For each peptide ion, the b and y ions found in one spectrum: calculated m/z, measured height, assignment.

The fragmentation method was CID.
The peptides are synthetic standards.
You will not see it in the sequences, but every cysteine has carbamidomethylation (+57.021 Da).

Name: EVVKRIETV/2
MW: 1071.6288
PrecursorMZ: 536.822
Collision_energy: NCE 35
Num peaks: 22
219.134 25 y2
229.118 20 b2
306.695 1 b5++
309.184 1 y5++
328.187 5 b3
348.177 11 y3
363.237 5 b6++
373.232 20 y6++
422.766 100 y7++
427.758 25 b7++
456.282 6 b4
461.261 1 y4
472.300 54 y8++
478.282 75 b8++
612.383 8 b5
617.362 52 y5
725.467 10 b6
745.457 57 y6
844.525 56 y7
854.509 20 b7
943.594 1 y8
955.557 3 b8

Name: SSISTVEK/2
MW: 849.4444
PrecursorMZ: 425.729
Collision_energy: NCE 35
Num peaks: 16
147.113 13 y1
175.071 28 b2
276.155 3 y2
282.155 1 y5++
288.155 8 b3
338.697 23 y6++
375.187 7 b4
375.224 7 y3
382.213 4 y7++
476.235 10 b5
476.271 10 y4
563.304 87 y5
575.304 2 b6
676.388 100 y6
704.346 4 b7
763.420 3 y7

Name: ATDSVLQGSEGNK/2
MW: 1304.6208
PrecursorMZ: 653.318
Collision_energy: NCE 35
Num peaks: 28
261.156 1 y2
288.119 3 b3
296.140 1 y6++
318.177 8 y3
360.170 1 y7++
375.151 5 b4
416.712 1 y8++
447.220 11 y4
466.246 1 y9++
474.219 24 b5
509.762 1 y10++
534.252 11 y5
567.275 9 y11++
587.304 24 b6
591.273 86 y6
617.799 3 y12++
715.362 37 b7
719.332 47 y7
772.384 6 b8
832.416 100 y8
859.416 6 b9
931.484 9 y9
988.458 8 b10
1018.516 7 y10
1045.480 2 b11
1133.543 8 y11
1159.523 8 b12
1234.591 1 y12

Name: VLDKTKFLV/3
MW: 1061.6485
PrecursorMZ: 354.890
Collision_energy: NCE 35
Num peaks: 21
118.086 5 y1
213.160 13 b2
228.644 1 b4++
231.170 1 y2
279.168 1 b5++
304.194 2 y5++
328.187 2 b3
343.216 5 b6++
368.242 5 y6++
378.239 1 y3
416.750 15 b7++
425.755 77 y7++
456.282 2 b4
473.292 31 b8++
482.297 100 y8++
506.334 1 y4
557.329 1 b5
607.381 2 y5
685.424 1 b6
735.476 1 y6
832.493 1 b7

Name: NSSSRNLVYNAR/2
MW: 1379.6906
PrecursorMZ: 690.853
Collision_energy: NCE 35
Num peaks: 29
202.082 8 b2
246.156 7 y2
289.114 6 b3
360.199 18 y3
368.211 1 y6++
376.146 6 b4
380.191 7 b7++
425.233 3 y7++
503.283 11 y8++
511.257 1 b9++
523.262 100 y4
532.247 23 b5
546.799 19 y9++
568.278 3 b10++
590.315 22 y10++
622.331 65 y5
633.831 23 y11++
646.290 32 b6
735.415 45 y6
759.374 20 b7
849.458 87 y7
858.443 99 b8
1005.559 3 y8
1021.506 45 b9
1092.591 1 y9
1135.549 31 b10
1179.623 16 y10
1206.586 65 b11
1266.655 1 y11

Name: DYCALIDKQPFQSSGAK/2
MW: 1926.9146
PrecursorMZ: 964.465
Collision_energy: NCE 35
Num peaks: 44
275.171 1 y3
279.098 1 b2
362.203 4 y4
411.211 1 y8++
439.128 12 b3
449.235 11 y5
475.241 1 y9++
490.231 1 b8++
510.165 17 b4
539.288 2 y10++
554.261 2 b9++
577.294 9 y6
623.249 37 b5
653.344 2 y12++
676.321 3 b11++
709.886 7 y13++
724.362 4 y7
736.333 21 b6
740.350 1 b12++
745.404 12 y14++
783.867 5 b13++
821.415 100 y8
825.419 20 y15++
827.383 4 b14++
851.360 9 b7
855.893 3 b15++
891.412 13 b16++
906.951 67 y16++
949.474 21 y9
979.455 5 b8
1077.569 60 y10
1107.514 42 b9
1192.596 67 y11
1204.567 2 b10
1305.680 41 y12
1351.635 6 b11
1418.764 14 y13
1479.694 10 b12
1489.801 9 y14
1566.726 2 b13
1649.832 2 y15
1653.758 2 b14
1710.779 1 b15
1781.816 4 b16

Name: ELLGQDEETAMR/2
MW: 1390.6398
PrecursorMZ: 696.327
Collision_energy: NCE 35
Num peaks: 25
243.134 9 b2
306.159 11 y2
356.218 4 b3
377.197 15 y3
413.239 2 b4
426.182 1 y7++
478.244 26 y4
490.211 5 y8++
518.722 12 y9++
541.298 7 b5
575.264 100 y10++
607.287 22 y5
631.806 5 y11++
656.325 4 b6
736.329 19 y6
785.368 3 b7
851.356 72 y7
914.410 4 b8
979.415 18 y8
1015.458 3 b9
1036.436 72 y9
1086.495 3 b10
1149.521 16 y10
1217.535 4 b11
1262.604 1 y11

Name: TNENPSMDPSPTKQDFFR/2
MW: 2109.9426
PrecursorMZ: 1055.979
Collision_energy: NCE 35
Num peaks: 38
322.187 1 y2
345.140 1 b3
459.183 2 b4
469.256 6 y3
556.236 1 b5
563.288 1 y9++
584.283 2 y4
611.814 3 y10++
643.268 1 b6
669.328 1 y11++
700.312 1 b13++
712.341 4 y5
734.848 1 y12++
764.341 1 b14++
774.309 2 b7
778.364 1 y13++
826.891 7 y14++
840.436 2 y6
883.912 8 y15++
889.336 20 b8
941.484 1 y7
948.433 3 y16++
968.923 1 b17++
1005.455 1 y17++
1038.537 9 y8
1073.420 1 b10
1125.569 1 y9
1222.621 100 y10
1337.648 7 y11
1399.616 1 b13
1468.689 1 y12
1527.674 1 b14
1642.701 5 b15
1652.774 4 y14
1766.817 1 y15
1789.770 1 b16
1895.859 1 y16
1936.838 1 b17

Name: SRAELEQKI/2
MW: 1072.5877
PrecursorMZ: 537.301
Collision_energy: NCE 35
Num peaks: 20
244.140 3 b2
259.153 1 y4++
260.197 13 y2
279.156 1 b5++
315.178 2 b3
343.677 2 b6++
380.216 1 y6++
388.255 12 y3
407.706 2 b7++
444.220 20 b4
471.754 8 b8++
493.785 1 y8++
517.298 2 y4
557.304 25 b5
630.382 5 y5
686.347 88 b6
759.425 1 y6
814.405 100 b7
830.462 3 y7
942.500 11 b8

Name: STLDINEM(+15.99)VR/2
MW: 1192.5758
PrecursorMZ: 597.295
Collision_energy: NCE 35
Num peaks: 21
175.119 4 y1
189.087 5 b2
274.187 7 y2
302.171 3 b3
332.658 1 y5++
389.200 3 y6++
417.198 24 b4
421.223 16 y3
446.713 1 y7++
503.255 63 y8++
530.282 28 b5
550.265 26 y4
553.779 5 y9++
644.325 6 b6
664.308 100 y5
773.368 6 b7
777.392 40 y6
892.419 67 y7
920.403 3 b8
1005.503 21 y8
1019.471 9 b9

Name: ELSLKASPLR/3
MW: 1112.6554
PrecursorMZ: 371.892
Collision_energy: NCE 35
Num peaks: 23
175.119 1 y1
193.132 40 y3++
236.648 8 y4++
243.134 3 b2
272.166 3 y5++
286.176 1 b5++
288.203 6 y2
321.695 1 b6++
330.166 1 b3
336.214 19 y6++
385.256 100 y3
392.756 3 y7++
413.737 1 b8++
436.272 31 y8++
443.250 1 b4
470.279 1 b9++
472.288 22 y4
492.814 1 y9++
543.325 2 y5
571.345 1 b5
642.382 1 b6
671.420 1 y6
729.414 1 b7

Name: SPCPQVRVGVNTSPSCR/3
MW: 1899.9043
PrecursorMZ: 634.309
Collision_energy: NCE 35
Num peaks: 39
185.092 1 b2
260.121 2 y4++
303.637 1 y5++
335.150 1 y2
345.123 6 b3
354.161 1 y6++
413.205 1 b7++
422.182 1 y3
442.175 1 b4
460.716 1 y8++
489.227 1 y9++
491.250 2 b9++
519.234 15 y4
538.761 1 y10++
540.785 4 b10++
570.234 3 b5
597.806 2 b11++
606.266 12 y5
648.330 1 b12++
666.346 4 y12++
669.302 1 b6
691.846 2 b13++
707.314 5 y6
730.375 4 y13++
740.372 1 b14++
778.902 100 y14++
821.357 5 y7
825.404 1 b7
858.917 26 y15++
863.904 2 b16++
907.443 1 y16++
920.425 1 y8
924.472 1 b8
977.447 1 y9
981.493 1 b9
1076.515 1 y10
1080.562 1 b10
1194.605 1 b11
1382.685 1 b13

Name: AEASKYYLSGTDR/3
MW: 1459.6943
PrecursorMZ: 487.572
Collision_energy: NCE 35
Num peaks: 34
145.577 1 y2++
175.119 1 y1
196.100 1 y3++
201.087 16 b2
224.611 1 y4++
244.129 7 b5++
268.127 8 y5++
272.124 3 b3
290.146 1 y2
324.669 4 y6++
359.156 3 b4
391.194 4 y3
406.201 1 y7++
407.193 3 b7++
448.215 18 y4
463.735 12 b8++
487.251 1 b5
507.251 10 b9++
535.247 31 y5
551.780 2 y9++
586.285 4 b11++
595.296 13 y10++
630.815 100 y11++
643.799 1 b12++
648.331 3 y6
650.314 2 b6
695.336 2 y12++
811.394 1 y7
813.378 7 b7
926.462 5 b8
974.458 1 y8
1013.494 1 b9
1070.515 1 b10
1102.553 1 y9

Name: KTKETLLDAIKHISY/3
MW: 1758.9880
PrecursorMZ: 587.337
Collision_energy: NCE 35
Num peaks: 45
182.081 10 y1
230.150 2 b2
244.147 1 b4++
260.132 1 y4++
269.113 23 y2
294.671 1 b5++
324.179 1 y5++
351.213 2 b6++
358.245 2 b3
380.721 3 y6++
382.197 2 y3
407.755 8 b7++
416.240 10 y7++
465.269 12 b8++
473.753 6 y8++
487.287 4 b4
500.787 5 b9++
519.256 7 y4
530.295 10 y9++
557.329 9 b10++
586.837 1 y10++
588.335 1 b5
621.377 4 b11++
637.361 4 y11++
647.351 22 y5
689.906 5 b12++
701.419 12 b6
701.882 12 y12++
746.448 100 b13++
760.435 13 y6
765.930 17 y13++
789.964 83 b14++
814.503 8 b7
816.454 78 y14++
831.472 10 y7
929.530 9 b8
946.499 14 y8
1000.567 4 b9
1059.583 3 y9
1113.651 4 b10
1172.667 1 y10
1241.746 1 b11
1273.715 1 y11
1378.805 1 b12
1402.758 1 y12